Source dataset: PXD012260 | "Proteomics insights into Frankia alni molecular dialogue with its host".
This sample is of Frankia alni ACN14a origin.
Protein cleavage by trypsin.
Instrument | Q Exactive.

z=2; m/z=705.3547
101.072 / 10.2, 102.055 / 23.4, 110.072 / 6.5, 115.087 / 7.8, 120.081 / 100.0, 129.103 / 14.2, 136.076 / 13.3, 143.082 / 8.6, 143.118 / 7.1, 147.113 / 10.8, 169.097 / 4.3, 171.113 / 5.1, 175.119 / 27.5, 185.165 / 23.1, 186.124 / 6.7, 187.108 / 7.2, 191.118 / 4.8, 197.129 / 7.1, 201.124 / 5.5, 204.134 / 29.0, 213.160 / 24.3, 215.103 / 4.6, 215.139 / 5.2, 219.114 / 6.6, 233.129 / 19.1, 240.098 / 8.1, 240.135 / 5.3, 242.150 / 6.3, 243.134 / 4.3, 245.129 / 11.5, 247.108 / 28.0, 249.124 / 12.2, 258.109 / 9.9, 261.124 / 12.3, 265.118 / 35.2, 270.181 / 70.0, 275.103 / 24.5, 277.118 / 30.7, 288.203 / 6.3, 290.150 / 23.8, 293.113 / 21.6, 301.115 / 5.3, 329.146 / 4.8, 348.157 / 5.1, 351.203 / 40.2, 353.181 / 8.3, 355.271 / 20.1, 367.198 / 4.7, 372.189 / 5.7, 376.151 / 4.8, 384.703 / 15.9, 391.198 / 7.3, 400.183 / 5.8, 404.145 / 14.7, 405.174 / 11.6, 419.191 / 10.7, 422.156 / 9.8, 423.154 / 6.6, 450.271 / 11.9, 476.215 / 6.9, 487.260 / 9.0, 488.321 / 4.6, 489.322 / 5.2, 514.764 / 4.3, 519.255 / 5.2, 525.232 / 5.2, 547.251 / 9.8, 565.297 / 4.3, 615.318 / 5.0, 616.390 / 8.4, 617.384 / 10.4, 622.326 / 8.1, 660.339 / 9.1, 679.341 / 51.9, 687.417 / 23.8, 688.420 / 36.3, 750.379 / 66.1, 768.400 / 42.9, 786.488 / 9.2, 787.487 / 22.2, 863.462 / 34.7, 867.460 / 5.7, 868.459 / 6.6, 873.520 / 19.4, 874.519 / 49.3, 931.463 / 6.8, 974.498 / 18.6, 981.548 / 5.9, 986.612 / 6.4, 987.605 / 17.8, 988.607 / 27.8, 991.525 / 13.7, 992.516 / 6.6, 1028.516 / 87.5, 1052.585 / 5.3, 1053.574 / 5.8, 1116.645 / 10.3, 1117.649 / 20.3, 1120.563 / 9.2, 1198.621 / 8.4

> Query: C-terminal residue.
Lysine [K].

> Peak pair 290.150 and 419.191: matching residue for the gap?
The step is 129.041; glutamate (E) has residue mass 129.043 and matches it.

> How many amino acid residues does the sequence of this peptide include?
Number of residues: 14.

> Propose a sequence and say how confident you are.
AAFEQLAGGDVFGK, probability 0.99

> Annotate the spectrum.
101.07 Imm-Q, 102.06 Imm-E, 115.09 a2, 120.08 Imm-F, 129.10 y1-H2O, 143.08 b2, 147.11 y1, 186.12 y2-H2O, 187.11 y2-NH3, 204.13 y2, 242.15 int LAG, 290.15 b3, 301.12 int AGGD, 329.15 int GGDV, 348.16 int AFE, 351.20 y3, 391.20 a4, 405.17 int FEQ, 419.19 b4, 450.27 y4, 476.22 int AFEQ, 487.26 y10-H2O^2+, 519.26 a5, 547.25 b5, 565.30 y5, 622.33 y6, 660.34 b6, 679.34 y7, 750.38 y8, 863.46 y9, 974.50 y10-NH3, 991.53 y10, 1120.56 y11
Probably co-isolated: VLGLPYPGGPAVDR, 2+, precursor 705.89. Ions: 175.12 y1, 213.16 b2, 270.18 b3, 768.40 y8, 931.46 y9, 1028.52 y10, 1198.62 y12